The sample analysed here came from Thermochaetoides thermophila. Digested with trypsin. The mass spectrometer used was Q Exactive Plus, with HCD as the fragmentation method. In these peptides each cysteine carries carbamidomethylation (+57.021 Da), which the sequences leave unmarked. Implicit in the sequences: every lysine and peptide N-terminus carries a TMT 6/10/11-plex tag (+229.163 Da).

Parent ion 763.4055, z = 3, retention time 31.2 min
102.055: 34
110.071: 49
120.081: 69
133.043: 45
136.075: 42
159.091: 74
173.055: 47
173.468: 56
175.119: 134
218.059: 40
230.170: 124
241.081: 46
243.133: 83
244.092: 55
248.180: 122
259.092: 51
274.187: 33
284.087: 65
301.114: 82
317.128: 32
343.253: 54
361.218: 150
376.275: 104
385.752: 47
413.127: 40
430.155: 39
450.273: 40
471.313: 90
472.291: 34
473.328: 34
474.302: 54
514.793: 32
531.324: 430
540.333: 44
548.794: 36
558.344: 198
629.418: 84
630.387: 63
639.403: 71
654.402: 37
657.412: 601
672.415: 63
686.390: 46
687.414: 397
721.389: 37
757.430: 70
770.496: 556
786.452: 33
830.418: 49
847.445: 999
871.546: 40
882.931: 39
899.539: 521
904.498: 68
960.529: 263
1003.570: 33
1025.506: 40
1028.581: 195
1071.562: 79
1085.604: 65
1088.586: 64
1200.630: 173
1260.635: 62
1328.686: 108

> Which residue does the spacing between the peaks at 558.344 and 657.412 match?
The match is valine (V): gap 99.068, residue mass 99.068.

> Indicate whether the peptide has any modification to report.
The answer is no.

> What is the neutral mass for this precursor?
2287.195 Da, found by subtracting 1.00728 from the m/z and multiplying the difference by 3.

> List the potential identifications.
LQSVLEEGDQICGVGLSVR
Chance of being right: 0.99
Also possible: none

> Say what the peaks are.
  102.055 Imm-E
  133.043 Imm-C(cam)
  173.055 int(GD)
  175.119 y1
  218.059 int(CG)
  230.170 cleaved tag
  241.081 int(EE-H2O)
  243.133 int(LE)
  244.092 int(DQ)
  259.092 int(EE)
  274.187 y2
  301.114 int(GDQ)
  317.128 int(CGV)
  343.253 b1
  361.218 y3
  430.155 int(EGDQ)
  471.313 b2
  474.302 y4
  531.324 y5
  540.333 b3-H2O
  558.344 b3
  629.418 a4
  630.387 y6
  639.403 b4-H2O
  657.412 b4
  687.414 y7
  770.496 b5
  830.418 y8-NH3
  847.445 y8
  871.546 a6
  899.539 b6
  960.529 y9
  1028.581 b7
  1071.562 y10-NH3
  1085.604 b8
  1088.586 y10
  1200.630 b9
  1260.635 y12
  1328.686 b10

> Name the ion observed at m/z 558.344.
That peak, m/z 558.344, is b3: the first 3 residues (LQS), charge 1+.

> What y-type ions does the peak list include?
y1, y2, y3, y4, y5, y6, y7, y8, y9, y10 and y12.